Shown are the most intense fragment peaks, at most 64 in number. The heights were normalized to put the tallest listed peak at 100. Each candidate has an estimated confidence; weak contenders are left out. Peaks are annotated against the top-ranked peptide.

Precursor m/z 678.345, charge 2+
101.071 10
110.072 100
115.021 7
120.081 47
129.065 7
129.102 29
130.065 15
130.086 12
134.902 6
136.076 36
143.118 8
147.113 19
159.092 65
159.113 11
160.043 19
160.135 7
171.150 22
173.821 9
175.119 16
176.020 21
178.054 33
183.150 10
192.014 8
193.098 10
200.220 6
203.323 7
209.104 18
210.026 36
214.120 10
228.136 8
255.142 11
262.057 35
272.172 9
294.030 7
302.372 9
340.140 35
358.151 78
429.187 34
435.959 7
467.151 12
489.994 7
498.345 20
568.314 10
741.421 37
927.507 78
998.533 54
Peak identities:
101.071 → internal GA-CO
110.072 → H immonium
129.065 → internal GA
136.076 → Y immonium
159.092 → W immonium
175.119 → y1
193.098 → a2
209.104 → internal HA
255.142 → y2-NH3
272.172 → y2
340.140 → b3-H2O
358.151 → b3
429.187 → b4
498.345 → y4
568.314 → y10²⁺
741.421 → y7
927.507 → y8
998.533 → y9
ID: GYHAWGADLLPR
Est. probability: 0.99
Theoretical neutral mass: 1354.6782 Da | Intensity explained: 60% | Bonds covered: 7 of 11 | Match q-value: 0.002 | Neutral mass: 1354.675 Da | Residues whose order the peaks leave open: G1-Y2, G6-D8

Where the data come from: Proteins were digested with trypsin. The peptides were measured on Orbitrap Fusion. Note that fragments of known charge are reported as if singly charged.